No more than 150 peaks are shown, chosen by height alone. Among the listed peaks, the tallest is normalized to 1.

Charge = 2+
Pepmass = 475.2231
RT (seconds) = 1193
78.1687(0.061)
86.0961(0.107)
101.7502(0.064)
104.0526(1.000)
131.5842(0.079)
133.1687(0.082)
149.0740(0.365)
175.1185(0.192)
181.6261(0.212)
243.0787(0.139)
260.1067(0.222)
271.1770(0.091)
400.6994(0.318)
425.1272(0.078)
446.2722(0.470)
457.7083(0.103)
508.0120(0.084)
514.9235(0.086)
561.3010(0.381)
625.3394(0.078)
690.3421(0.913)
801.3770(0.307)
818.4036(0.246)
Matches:
* MQEDSAIR [0.99]
Mods: none
Formula: C37H64N12O15S
Precursor mass error: -1.9 ppm
Observed mass: 948.432 Da
Order taken from the database: S5-I7
Identified fragments: [(86.0961, "L/I immonium"), (104.0526, "M immonium"), (175.1185, "y(1)"), (243.0787, "b(2)-NH3"), (260.1067, "b(2)"), (271.1770, "y(2)-NH3"), (400.6994, "y(7)-H2O^2"), (446.2722, "y(4)"), (561.3010, "y(5)"), (690.3421, "y(6)"), (801.3770, "y(7)-NH3"), (818.4036, "y(7)")]

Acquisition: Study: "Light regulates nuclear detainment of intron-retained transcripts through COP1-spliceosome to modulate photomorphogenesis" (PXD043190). Organism(s): Arabidopsis thaliana. The sample: genotype: DCS2 overexpression (YFP tag); treatment: immunoprecipitation bait DCS2 (YFP tag). Protease used: trypsin. Acquisition: HCD on Orbitrap Fusion.